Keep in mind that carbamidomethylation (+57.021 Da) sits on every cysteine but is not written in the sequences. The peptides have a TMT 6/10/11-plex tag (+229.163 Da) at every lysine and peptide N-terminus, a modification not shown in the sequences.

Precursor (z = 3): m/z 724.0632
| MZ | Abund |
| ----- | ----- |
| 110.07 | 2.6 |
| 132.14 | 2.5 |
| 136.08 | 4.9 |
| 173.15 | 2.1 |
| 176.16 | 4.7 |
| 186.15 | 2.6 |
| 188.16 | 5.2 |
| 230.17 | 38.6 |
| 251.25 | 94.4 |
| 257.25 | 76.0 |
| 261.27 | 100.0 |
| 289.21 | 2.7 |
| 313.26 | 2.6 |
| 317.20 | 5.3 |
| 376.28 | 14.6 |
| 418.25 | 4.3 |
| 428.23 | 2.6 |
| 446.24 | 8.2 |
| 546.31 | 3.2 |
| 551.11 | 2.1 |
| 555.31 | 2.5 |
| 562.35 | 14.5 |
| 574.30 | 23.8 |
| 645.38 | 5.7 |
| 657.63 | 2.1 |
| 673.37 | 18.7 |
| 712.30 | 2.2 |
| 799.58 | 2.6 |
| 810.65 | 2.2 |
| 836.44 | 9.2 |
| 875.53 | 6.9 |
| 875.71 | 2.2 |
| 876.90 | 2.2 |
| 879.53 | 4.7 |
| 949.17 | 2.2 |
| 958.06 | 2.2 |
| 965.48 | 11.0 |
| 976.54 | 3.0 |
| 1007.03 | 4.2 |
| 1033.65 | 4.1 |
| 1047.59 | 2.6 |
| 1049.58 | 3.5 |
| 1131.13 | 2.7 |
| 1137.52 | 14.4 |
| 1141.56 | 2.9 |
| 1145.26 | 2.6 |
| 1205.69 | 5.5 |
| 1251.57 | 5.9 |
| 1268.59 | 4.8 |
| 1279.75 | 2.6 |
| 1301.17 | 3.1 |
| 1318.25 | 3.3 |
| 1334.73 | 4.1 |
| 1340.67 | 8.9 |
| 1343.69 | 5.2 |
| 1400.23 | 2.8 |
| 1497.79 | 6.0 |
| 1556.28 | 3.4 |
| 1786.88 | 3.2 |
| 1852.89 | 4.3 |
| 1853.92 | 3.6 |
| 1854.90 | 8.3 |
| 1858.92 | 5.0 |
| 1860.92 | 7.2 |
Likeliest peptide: SEQVYEGDNKWK 99%
Modifications: only the fixed ones | Chemical formula: C89[13C]12H155N20[15N]3O29 | Intensity explained: 33% | Backbone bonds with an ion: 10 of 11 | Organism: Mytilus galloprovincialis
Explained peaks:
  136.08 imm Y
  230.17 intact tag
  289.21 a1
  317.20 b1
  376.28 y1
  418.25 a2
  428.23 b2-H2O
  446.24 b2
  546.31 a3
  562.35 y2
  574.30 b3
  645.38 a4
  673.37 b4
  836.44 b5
  965.48 b6
  1033.65 y4
  1137.52 b8
  1205.69 y6
  1251.57 b9
  1334.73 y7
  1497.79 y8

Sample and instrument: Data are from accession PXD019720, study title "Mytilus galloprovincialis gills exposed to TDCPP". Material from Mytilus galloprovincialis was analysed. Sample conditions: run type: fraction series; material: gills; mixed conditions: control, solvent control (acetone) and TDCPP 10 µg/L at 7 and 28 days; extract: high pH reversed-phase peptide fraction; fraction: fraction 4. Enzyme used for proteolysis: trypsin. The mass spectrometer used for acquisition was LTQ Orbitrap Elite.